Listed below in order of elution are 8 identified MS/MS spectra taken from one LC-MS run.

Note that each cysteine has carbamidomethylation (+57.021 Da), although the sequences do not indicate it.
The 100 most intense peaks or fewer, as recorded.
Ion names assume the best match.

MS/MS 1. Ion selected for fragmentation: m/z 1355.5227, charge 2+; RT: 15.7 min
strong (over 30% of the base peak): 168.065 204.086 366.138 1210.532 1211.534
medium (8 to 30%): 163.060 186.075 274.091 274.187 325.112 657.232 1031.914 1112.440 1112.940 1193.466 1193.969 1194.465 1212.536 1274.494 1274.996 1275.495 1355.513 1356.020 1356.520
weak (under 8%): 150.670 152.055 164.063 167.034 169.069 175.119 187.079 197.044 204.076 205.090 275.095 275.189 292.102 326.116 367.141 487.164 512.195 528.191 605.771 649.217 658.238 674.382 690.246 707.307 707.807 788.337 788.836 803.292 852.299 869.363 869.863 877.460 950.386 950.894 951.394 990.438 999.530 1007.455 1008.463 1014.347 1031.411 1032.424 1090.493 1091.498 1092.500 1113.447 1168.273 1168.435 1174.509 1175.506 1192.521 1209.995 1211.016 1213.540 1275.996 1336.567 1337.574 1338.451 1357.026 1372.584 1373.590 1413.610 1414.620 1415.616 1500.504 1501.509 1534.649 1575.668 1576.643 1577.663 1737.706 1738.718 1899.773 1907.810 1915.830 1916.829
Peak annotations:
y1	175.119
y2	274.187
HexNAc-2H2O oxonium	168.065
HexNAc-H2O oxonium	186.075
HexNAc oxonium	204.086
HexHexNAc oxonium	366.138
Hex2HexNAc oxonium	528.191
Y1²⁺	605.771
Y2²⁺	707.307
Y3²⁺	788.337
Y4²⁺	869.363
Y5²⁺	950.386
Y0	1007.455
Y1	1210.532
Y2	1413.610
Y3	1575.668
Y4	1737.706
Y5	1899.773
HexNAc-2H2O oxonium M+1	169.069
HexNAc-H2O oxonium M+1	187.079
HexNAc oxonium M+1	205.090
y2 M+1	275.189
HexHexNAc oxonium M+1	367.141
Y2²⁺ M+1	707.807
Y3²⁺ M+1	788.836
Y4²⁺ M+1	869.863
Y5²⁺ M+1	950.894
Y5²⁺ M+2	951.394
Y0 M+1	1008.463
Y1 M+1	1211.534
Y1 M+2	1212.536
Y1 M+3	1213.540
Y2 M+1	1414.620
Y2 M+2	1415.616
Y4 M+1	1738.718
Likeliest peptide: GICNSSDVR with an N-glycan of about 1703 Da, composition not settled
Confidence: probable
Other contenders: none in contention

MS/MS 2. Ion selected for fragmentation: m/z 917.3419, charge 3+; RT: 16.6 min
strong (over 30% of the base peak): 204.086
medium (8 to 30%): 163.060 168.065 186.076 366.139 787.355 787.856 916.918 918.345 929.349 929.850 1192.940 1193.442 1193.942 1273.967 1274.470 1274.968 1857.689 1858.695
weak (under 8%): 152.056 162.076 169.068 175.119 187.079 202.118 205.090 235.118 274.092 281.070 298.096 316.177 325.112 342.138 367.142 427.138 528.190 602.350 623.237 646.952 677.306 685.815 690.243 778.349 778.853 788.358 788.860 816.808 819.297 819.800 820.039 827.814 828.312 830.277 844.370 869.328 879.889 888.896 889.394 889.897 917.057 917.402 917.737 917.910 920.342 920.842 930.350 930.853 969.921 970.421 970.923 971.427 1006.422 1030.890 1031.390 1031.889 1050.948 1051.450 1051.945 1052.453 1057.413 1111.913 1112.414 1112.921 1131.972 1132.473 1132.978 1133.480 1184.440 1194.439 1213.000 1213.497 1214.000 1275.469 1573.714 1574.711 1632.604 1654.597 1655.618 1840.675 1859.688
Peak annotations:
y1	175.119
y5	623.237
y9	1057.413
b2	298.096
b3	427.138
HexNAc-2H2O oxonium	168.065
HexNAc-H2O oxonium	186.076
HexNAc oxonium	204.086
HexHexNAc oxonium	366.139
Hex2HexNAc oxonium	528.190
Y0²⁺	827.814
Y1²⁺	929.349
Y2²⁺	1030.890
Y3²⁺	1111.913
Y4²⁺	1192.940
Y5²⁺	1273.967
Y0	1654.597
Y1	1857.689
HexNAc-2H2O oxonium M+1	169.068
HexNAc-H2O oxonium M+1	187.079
HexNAc oxonium M+1	205.090
HexHexNAc oxonium M+1	367.142
Y0²⁺ M+1	828.312
Y1²⁺ M+1	929.850
Y1²⁺ M+2	930.350
Y1²⁺ M+3	930.853
Y2²⁺ M+1	1031.390
Y2²⁺ M+2	1031.889
Y3²⁺ M+1	1112.414
Y3²⁺ M+2	1112.921
Y4²⁺ M+1	1193.442
Y4²⁺ M+2	1193.942
Y4²⁺ M+3	1194.439
Y5²⁺ M+1	1274.470
Y5²⁺ M+2	1274.968
Y5²⁺ M+3	1275.469
Y1 M+1	1858.695
Y1 M+2	1859.688
Likeliest peptide: CHEGN[Glycan:HexNAc3Hex3]GTFECGACR
Confidence: probable
Other contenders: none in contention

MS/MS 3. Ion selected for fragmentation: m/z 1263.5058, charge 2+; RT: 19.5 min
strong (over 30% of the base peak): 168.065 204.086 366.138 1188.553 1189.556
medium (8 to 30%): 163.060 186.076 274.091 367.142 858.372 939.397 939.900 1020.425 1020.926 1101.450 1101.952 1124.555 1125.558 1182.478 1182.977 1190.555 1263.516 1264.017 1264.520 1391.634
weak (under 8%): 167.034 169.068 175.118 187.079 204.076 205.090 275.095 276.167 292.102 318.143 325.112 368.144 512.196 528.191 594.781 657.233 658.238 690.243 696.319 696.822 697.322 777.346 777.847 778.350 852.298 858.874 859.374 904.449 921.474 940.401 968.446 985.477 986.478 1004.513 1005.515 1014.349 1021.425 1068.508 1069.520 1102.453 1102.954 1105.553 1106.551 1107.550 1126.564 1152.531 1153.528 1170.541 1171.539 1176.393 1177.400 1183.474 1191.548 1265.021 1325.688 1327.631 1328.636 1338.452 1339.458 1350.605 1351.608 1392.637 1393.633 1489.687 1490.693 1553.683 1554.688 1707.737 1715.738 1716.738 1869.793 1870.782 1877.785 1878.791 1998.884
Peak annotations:
y1	175.118
y2	276.167
b3-H2O	318.143
HexNAc-2H2O oxonium	168.065
HexNAc-H2O oxonium	186.076
HexNAc oxonium	204.086
HexHexNAc oxonium	366.138
Hex2HexNAc oxonium	528.191
Y1²⁺	594.781
Y2²⁺	696.319
Y3²⁺	777.346
Y4²⁺	858.372
Y5²⁺	939.397
Y0	985.477
Y1	1188.553
Y2	1391.634
Y3	1553.683
Y4	1715.738
Y5	1877.785
HexNAc-2H2O oxonium M+1	169.068
HexNAc-H2O oxonium M+1	187.079
HexNAc oxonium M+1	205.090
HexHexNAc oxonium M+1	367.142
HexHexNAc oxonium M+2	368.144
Y2²⁺ M+1	696.822
Y2²⁺ M+2	697.322
Y3²⁺ M+1	777.847
Y3²⁺ M+2	778.350
Y4²⁺ M+1	858.874
Y4²⁺ M+2	859.374
Y5²⁺ M+1	939.900
Y5²⁺ M+2	940.401
Y0 M+1	986.478
Y1 M+1	1189.556
Y1 M+2	1190.555
Y1 M+3	1191.548
Y2 M+1	1392.637
Y2 M+2	1393.633
Y3 M+1	1554.688
Y4 M+1	1716.738
Y5 M+1	1878.791
Likeliest peptide: STFINM[Oxidation]TR, glycosylated (about 1541 Da of glycan, composition uncertain)
Confidence: probable
Other contenders: none in contention

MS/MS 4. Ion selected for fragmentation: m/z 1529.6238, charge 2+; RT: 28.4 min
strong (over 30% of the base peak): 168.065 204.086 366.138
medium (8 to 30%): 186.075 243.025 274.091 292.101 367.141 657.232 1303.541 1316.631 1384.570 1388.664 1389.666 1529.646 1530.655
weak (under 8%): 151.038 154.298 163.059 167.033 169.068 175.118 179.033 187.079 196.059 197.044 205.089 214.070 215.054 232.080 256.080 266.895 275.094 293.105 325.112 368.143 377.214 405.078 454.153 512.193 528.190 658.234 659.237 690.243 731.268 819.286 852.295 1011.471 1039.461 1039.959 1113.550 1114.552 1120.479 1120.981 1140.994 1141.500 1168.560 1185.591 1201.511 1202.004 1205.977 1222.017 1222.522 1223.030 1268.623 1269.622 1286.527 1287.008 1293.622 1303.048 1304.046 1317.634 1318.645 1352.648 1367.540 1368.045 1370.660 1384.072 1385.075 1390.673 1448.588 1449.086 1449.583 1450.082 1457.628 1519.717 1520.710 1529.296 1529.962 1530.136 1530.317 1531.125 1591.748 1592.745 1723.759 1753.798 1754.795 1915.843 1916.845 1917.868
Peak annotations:
y1	175.118
y3	377.214
HexNAc-2H2O oxonium	168.065
HexNAc-H2O oxonium	186.075
HexNAc oxonium	204.086
NeuAc-H2O oxonium	274.091
NeuAc oxonium	292.101
HexHexNAc oxonium	366.138
Hex2HexNAc oxonium	528.190
HexHexNAcNeuAc oxonium	657.232
Y5²⁺	1039.461
Y0	1185.591
Y1	1388.664
Y2	1591.748
Y3	1753.798
Y4	1915.843
HexNAc-2H2O oxonium M+1	169.068
HexNAc-H2O oxonium M+1	187.079
HexNAc oxonium M+1	205.089
NeuAc-H2O oxonium M+1	275.094
NeuAc oxonium M+1	293.105
HexHexNAc oxonium M+1	367.141
HexHexNAc oxonium M+2	368.143
HexHexNAcNeuAc oxonium M+1	658.234
HexHexNAcNeuAc oxonium M+2	659.237
Y5²⁺ M+1	1039.959
Y1 M+1	1389.666
Y1 M+2	1390.673
Y2 M+1	1592.745
Y3 M+1	1754.795
Y4 M+1	1916.845
Likeliest peptide: GEYFVNVTTR with an N-glycan of about 1873 Da, composition not settled
Confidence: probable
Other contenders: none in contention

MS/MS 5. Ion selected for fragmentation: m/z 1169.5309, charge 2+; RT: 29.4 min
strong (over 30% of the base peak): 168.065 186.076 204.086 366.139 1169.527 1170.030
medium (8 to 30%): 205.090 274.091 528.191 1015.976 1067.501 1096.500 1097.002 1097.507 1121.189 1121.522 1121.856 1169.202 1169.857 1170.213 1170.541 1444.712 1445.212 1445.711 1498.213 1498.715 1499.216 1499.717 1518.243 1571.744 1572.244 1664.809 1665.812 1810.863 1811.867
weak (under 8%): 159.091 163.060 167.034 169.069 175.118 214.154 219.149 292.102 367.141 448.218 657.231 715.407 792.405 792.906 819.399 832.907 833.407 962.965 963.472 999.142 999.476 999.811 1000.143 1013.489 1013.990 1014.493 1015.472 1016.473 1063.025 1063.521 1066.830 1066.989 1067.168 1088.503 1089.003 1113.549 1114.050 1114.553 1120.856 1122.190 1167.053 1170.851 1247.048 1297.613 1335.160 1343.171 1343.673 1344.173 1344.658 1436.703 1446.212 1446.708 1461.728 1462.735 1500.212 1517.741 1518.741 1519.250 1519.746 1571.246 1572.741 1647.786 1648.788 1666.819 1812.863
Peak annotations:
y3	448.218
y7	819.399
b12-H2O	1297.613
a2	214.154
HexNAc-2H2O oxonium	168.065
HexNAc-H2O oxonium	186.076
HexNAc oxonium	204.086
HexHexNAc oxonium	366.139
Hex2HexNAc oxonium	528.191
Y1²⁺	832.907
Y3²⁺	1015.472
Y4²⁺	1096.500
Y0	1461.728
Y1	1664.809
Y1+Fuc	1810.863
precursor²⁺	1169.527
imm(W)	159.091
HexNAc-2H2O oxonium M+1	169.069
HexNAc oxonium M+1	205.090
HexHexNAc oxonium M+1	367.141
Y1²⁺ M+1	833.407
Y3²⁺ M+1	1015.976
Y3²⁺ M+2	1016.473
Y4²⁺ M+1	1097.002
Y4²⁺ M+2	1097.507
precursor²⁺ M+1	1170.030
precursor²⁺ M+2	1170.541
Y0 M+1	1462.735
Y1 M+1	1665.812
Y1 M+2	1666.819
Y1+Fuc M+1	1811.867
Y1+Fuc M+2	1812.863
Likeliest peptide: QINSSISGNLWDK carrying about 876 Da of N-glycan of unsettled composition
Confidence: probable
Other contenders: none in contention

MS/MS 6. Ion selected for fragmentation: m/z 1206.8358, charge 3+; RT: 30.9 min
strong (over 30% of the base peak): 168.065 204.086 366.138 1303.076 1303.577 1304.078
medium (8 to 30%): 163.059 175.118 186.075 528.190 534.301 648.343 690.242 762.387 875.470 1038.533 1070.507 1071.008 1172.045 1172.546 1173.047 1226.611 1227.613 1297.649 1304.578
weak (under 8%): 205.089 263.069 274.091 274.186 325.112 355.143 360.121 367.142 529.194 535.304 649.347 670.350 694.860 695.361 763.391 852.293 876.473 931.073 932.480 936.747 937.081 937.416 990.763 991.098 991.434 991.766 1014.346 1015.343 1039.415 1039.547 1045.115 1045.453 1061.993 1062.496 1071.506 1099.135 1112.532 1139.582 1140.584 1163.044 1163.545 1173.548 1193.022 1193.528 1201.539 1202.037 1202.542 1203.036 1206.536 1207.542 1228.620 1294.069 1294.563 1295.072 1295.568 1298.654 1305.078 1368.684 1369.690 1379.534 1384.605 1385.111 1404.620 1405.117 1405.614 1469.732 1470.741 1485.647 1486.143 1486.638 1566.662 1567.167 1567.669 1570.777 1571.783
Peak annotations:
y1	175.118
y2	274.186
y4	534.301
y5	648.343
y6	762.387
y7	875.470
y8	1038.533
y9	1139.582
y10	1226.611
y11	1297.649
y12	1368.684
y13	1469.732
y14	1570.777
y19²⁺	1070.507
b2	263.069
b3	360.121
y19-NH3²⁺	1061.993
HexNAc-2H2O oxonium	168.065
HexNAc-H2O oxonium	186.075
HexNAc oxonium	204.086
HexHexNAc oxonium	366.138
Hex2HexNAc oxonium	528.190
Y2³⁺	936.747
Y3³⁺	990.763
Y0²⁺	1201.539
Y1²⁺	1303.076
Y2²⁺	1404.620
Y3²⁺	1485.647
Y4²⁺	1566.662
int(PPC)	355.143
HexNAc oxonium M+1	205.089
HexHexNAc oxonium M+1	367.142
Hex2HexNAc oxonium M+1	529.194
y4 M+1	535.304
y5 M+1	649.347
y6 M+1	763.391
y7 M+1	876.473
Y2³⁺ M+1	937.081
Y2³⁺ M+2	937.416
Y3³⁺ M+1	991.098
Y3³⁺ M+2	991.434
Y3³⁺ M+3	991.766
y19-NH3²⁺ M+1	1062.496
y19²⁺ M+1	1071.008
y19²⁺ M+2	1071.506
y9 M+1	1140.584
Y0²⁺ M+1	1202.037
Y0²⁺ M+2	1202.542
Y0²⁺ M+3	1203.036
y10 M+1	1227.613
y10 M+2	1228.620
y11 M+1	1298.654
Y1²⁺ M+1	1303.577
Y1²⁺ M+2	1304.078
Y1²⁺ M+3	1304.578
y12 M+1	1369.690
Y2²⁺ M+1	1405.117
Y2²⁺ M+2	1405.614
y13 M+1	1470.741
Y3²⁺ M+1	1486.143
Y3²⁺ M+2	1486.638
Y4²⁺ M+1	1567.167
Y4²⁺ M+2	1567.669
y14 M+1	1571.783
Likeliest peptide: M[Oxidation]DPPCTNTTAASTYLNNPYVR, glycosylated (about 1216 Da of glycan, composition uncertain)
Confidence: probable
Other contenders: none in contention

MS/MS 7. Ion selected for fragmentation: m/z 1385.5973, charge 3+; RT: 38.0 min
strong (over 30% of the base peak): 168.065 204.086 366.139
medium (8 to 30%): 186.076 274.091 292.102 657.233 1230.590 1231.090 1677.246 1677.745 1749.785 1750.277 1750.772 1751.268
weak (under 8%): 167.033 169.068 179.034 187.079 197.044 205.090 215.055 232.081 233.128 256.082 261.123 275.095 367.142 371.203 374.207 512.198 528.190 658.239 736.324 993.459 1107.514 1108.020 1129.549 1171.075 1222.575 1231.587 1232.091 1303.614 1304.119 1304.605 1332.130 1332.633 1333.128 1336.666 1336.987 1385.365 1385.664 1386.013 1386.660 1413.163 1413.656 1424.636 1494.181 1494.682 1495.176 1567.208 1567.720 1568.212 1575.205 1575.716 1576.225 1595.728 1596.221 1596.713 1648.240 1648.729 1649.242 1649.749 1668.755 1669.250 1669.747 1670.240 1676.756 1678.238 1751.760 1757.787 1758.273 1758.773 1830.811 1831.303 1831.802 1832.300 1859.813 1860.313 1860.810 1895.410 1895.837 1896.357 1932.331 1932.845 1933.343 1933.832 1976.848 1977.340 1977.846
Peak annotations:
y3	371.203
y6	736.324
y9	993.459
y10	1107.514
y12-NH3	1303.614
HexNAc-2H2O oxonium	168.065
HexNAc-H2O oxonium	186.076
HexNAc oxonium	204.086
NeuAc-H2O oxonium	274.091
NeuAc oxonium	292.102
HexHexNAc oxonium	366.139
HexHexNAcFuc oxonium	512.198
Hex2HexNAc oxonium	528.190
HexHexNAcNeuAc oxonium	657.233
Y1²⁺	1230.590
Y2²⁺	1332.130
Y3²⁺	1413.163
Y4²⁺	1494.181
Y5²⁺	1575.205
int(PY-CO)	233.128
int(PY)	261.123
int(PYI)	374.207
HexNAc-2H2O oxonium M+1	169.068
HexNAc-H2O oxonium M+1	187.079
HexNAc oxonium M+1	205.090
NeuAc-H2O oxonium M+1	275.095
HexHexNAc oxonium M+1	367.142
HexHexNAcNeuAc oxonium M+1	658.239
Y1²⁺ M+1	1231.090
Y1²⁺ M+2	1231.587
Y1²⁺ M+3	1232.091
Y2²⁺ M+1	1332.633
Y2²⁺ M+2	1333.128
Y3²⁺ M+1	1413.656
Y4²⁺ M+1	1494.682
Y4²⁺ M+2	1495.176
Y5²⁺ M+1	1575.716
Y5²⁺ M+2	1576.225
Likeliest peptide: VFPYISVMVNN[Glycan:HexNAc4Hex4Fuc1NeuAc1]GSLSYDHSK
Confidence: probable
Other contenders: none in contention

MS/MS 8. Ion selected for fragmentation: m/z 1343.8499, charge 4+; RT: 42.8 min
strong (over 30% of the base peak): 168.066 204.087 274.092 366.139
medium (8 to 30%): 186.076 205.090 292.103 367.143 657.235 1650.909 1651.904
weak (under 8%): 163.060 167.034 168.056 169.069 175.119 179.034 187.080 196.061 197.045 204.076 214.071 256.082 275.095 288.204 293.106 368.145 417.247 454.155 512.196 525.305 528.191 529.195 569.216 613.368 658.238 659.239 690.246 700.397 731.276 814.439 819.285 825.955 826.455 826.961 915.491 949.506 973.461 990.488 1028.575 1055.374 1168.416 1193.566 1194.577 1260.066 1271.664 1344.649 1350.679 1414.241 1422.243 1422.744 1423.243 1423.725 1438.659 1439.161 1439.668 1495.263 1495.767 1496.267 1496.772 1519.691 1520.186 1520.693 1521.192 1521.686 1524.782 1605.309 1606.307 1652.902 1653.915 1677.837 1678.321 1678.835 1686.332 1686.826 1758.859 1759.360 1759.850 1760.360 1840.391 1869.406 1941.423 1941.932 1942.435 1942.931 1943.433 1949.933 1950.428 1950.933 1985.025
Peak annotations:
y1	175.119
y2	288.204
y3	417.247
y5	613.368
y6	700.397
y7	814.439
y8	915.491
y9	1028.575
y15	1650.909
y15²⁺	825.955
b9	990.488
b9-NH3	973.461
HexNAc-2H2O oxonium	168.066
HexNAc-H2O oxonium	186.076
HexNAc oxonium	204.087
NeuAc-H2O oxonium	274.092
NeuAc oxonium	292.103
HexHexNAc oxonium	366.139
Hex2HexNAc oxonium	528.191
HexHexNAcNeuAc oxonium	657.235
Y1²⁺	1422.243
int(PITNV)	525.305
HexNAc-2H2O oxonium M+1	169.069
HexNAc-H2O oxonium M+1	187.080
HexNAc oxonium M+1	205.090
NeuAc-H2O oxonium M+1	275.095
NeuAc oxonium M+1	293.106
HexHexNAc oxonium M+1	367.143
HexHexNAc oxonium M+2	368.145
Hex2HexNAc oxonium M+1	529.195
HexHexNAcNeuAc oxonium M+1	658.238
HexHexNAcNeuAc oxonium M+2	659.239
y15²⁺ M+1	826.455
y15²⁺ M+2	826.961
Y1²⁺ M+1	1422.744
Y1²⁺ M+2	1423.243
y15 M+1	1651.904
y15 M+2	1652.902
y15 M+3	1653.915
Likeliest peptide: SNYTPITNVPPEVTVLTNSPVELR, glycosylated (about 2732 Da of glycan, composition uncertain)
Confidence: probable
Other contenders: none in contention

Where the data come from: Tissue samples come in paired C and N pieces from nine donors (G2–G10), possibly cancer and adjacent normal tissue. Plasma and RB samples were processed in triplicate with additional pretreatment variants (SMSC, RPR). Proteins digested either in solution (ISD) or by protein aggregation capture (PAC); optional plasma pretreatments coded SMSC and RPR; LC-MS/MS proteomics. Protein cleavage by trypsin. Tandem mass spectra were obtained by HCD.